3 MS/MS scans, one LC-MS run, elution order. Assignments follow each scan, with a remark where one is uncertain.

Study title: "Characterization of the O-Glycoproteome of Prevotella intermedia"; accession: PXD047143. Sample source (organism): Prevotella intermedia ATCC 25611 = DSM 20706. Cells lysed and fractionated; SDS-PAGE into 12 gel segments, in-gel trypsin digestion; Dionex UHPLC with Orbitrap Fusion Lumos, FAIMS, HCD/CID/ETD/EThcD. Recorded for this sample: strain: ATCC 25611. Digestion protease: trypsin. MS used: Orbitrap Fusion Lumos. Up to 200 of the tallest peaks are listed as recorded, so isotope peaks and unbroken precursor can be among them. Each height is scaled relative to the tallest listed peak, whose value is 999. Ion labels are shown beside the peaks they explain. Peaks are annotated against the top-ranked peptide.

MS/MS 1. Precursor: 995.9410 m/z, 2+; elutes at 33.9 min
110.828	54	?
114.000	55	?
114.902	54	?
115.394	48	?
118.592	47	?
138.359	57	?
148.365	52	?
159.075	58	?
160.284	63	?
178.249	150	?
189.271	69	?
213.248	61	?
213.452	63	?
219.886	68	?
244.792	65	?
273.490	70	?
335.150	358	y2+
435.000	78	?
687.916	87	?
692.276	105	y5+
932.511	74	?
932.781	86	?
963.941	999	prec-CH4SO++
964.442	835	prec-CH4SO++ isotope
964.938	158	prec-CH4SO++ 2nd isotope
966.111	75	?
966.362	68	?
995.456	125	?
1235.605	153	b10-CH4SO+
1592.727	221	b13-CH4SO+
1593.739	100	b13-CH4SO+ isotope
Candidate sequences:
1. TIYM[Oxidation]FELNRDQNDC[Carbamidomethyl]R	60%

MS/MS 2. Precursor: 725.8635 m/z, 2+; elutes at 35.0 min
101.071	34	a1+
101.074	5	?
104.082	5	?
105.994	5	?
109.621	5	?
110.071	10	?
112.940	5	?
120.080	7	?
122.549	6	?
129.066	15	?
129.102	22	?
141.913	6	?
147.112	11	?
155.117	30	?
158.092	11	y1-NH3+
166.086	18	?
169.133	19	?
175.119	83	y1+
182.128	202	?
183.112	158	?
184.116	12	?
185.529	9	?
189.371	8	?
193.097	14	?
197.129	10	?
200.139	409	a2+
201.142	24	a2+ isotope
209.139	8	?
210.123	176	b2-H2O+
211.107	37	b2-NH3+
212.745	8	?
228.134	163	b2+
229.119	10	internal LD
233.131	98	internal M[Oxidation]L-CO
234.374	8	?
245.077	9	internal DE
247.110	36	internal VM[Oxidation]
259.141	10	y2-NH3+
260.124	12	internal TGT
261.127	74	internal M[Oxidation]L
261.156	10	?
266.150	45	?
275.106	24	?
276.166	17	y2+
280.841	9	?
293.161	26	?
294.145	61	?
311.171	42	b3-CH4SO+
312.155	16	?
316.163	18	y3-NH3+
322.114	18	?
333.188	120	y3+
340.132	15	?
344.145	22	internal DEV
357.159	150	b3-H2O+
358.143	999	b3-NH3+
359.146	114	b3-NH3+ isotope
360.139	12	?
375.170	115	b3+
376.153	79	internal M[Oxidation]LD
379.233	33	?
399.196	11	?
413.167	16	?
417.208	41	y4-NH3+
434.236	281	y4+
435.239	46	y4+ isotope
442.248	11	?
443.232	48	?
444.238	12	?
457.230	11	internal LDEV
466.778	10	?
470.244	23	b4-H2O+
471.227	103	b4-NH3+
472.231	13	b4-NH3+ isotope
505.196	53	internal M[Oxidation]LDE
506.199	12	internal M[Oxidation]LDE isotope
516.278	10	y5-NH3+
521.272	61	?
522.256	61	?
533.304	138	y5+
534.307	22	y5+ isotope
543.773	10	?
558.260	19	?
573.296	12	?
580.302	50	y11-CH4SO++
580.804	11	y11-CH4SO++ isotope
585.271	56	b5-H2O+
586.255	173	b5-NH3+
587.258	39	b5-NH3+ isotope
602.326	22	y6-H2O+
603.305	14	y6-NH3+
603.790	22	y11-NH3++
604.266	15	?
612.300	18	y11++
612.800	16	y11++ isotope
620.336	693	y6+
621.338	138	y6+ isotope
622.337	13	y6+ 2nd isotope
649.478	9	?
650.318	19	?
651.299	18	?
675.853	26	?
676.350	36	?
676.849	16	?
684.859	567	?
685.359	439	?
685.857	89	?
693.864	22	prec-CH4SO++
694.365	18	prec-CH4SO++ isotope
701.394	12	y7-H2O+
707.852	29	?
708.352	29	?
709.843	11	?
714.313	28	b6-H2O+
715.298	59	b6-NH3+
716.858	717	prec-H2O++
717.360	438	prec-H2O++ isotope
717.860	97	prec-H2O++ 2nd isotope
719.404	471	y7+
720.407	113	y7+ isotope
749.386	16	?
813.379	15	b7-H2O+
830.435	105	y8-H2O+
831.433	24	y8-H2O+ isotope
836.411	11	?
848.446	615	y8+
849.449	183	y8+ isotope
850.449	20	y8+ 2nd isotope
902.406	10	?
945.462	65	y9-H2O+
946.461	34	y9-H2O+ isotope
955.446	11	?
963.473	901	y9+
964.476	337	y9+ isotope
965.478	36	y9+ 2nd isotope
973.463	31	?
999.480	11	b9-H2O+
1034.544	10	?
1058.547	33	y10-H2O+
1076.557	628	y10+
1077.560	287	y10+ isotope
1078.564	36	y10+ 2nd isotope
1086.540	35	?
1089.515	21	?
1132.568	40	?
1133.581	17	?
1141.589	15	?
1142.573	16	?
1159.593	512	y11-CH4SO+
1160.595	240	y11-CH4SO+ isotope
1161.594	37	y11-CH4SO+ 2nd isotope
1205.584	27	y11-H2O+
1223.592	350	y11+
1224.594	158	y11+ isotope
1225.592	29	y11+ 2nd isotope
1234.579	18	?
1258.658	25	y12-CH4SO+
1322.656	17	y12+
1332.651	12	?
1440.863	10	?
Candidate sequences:
1. QVM[Oxidation]LDEVSVTGTR	99%

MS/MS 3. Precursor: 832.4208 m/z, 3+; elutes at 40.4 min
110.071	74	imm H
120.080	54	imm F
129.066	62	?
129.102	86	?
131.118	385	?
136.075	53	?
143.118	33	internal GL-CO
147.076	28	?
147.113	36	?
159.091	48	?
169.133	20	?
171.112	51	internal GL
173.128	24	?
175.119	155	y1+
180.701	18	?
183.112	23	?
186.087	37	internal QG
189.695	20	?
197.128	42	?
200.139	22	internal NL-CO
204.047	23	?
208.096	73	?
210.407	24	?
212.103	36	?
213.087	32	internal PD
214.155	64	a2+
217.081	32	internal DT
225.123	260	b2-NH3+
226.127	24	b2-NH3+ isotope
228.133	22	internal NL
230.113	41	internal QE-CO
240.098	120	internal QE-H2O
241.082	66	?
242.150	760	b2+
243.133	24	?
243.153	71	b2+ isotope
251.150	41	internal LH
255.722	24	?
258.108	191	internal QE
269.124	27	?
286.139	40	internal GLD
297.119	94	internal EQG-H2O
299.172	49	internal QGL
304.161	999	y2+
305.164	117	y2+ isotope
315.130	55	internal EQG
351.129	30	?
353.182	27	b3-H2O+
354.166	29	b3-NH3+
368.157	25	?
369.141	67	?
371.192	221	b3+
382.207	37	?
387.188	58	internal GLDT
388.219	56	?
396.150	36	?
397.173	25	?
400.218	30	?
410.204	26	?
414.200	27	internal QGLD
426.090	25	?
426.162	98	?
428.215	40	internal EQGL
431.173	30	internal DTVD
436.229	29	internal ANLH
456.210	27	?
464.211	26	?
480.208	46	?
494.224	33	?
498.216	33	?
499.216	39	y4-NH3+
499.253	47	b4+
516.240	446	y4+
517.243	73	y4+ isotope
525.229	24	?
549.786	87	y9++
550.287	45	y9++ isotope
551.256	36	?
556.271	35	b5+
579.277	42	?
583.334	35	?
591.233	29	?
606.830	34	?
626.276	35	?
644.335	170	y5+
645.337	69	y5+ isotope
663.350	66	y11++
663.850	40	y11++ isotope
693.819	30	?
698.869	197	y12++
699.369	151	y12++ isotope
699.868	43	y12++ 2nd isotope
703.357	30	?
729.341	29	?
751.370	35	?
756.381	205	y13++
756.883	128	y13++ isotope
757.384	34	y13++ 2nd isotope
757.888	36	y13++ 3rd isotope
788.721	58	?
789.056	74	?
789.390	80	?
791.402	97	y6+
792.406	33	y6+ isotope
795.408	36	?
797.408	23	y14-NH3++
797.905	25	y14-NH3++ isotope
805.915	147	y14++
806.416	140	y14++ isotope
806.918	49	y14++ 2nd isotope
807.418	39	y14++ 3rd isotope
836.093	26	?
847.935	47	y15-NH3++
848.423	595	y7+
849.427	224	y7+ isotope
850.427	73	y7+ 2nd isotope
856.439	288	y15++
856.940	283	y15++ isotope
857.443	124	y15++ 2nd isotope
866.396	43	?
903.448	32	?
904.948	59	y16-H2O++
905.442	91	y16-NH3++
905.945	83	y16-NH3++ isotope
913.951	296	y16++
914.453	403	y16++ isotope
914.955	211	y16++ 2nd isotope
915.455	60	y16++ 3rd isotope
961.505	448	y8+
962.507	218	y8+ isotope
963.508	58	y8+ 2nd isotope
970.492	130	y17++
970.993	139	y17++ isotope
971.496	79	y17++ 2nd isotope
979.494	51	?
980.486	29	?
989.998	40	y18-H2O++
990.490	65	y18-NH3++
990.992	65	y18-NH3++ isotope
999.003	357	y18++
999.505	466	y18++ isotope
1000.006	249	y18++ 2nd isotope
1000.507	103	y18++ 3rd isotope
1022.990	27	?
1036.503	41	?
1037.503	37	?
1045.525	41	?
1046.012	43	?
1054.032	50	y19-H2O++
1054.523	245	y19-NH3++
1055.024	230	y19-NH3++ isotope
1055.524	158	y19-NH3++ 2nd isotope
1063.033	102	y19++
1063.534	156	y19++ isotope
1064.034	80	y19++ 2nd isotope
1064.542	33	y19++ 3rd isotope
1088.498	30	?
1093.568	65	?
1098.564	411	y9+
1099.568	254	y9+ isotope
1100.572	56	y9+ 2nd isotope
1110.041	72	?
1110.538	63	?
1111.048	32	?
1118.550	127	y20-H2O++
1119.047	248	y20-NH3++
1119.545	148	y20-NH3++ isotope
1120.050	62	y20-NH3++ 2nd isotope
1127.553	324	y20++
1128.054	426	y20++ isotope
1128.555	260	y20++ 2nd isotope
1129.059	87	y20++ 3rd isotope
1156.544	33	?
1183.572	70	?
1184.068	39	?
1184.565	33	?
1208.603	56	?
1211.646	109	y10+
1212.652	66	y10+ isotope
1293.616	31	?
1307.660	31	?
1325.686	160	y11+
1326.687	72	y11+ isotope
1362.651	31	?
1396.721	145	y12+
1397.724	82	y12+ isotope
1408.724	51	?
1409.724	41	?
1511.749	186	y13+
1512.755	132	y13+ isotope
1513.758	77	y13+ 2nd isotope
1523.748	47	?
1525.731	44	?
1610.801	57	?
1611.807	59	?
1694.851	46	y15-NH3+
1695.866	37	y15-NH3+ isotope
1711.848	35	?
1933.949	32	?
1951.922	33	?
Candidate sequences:
1. LQEQGLDTVDANLHLGFKPDER	99%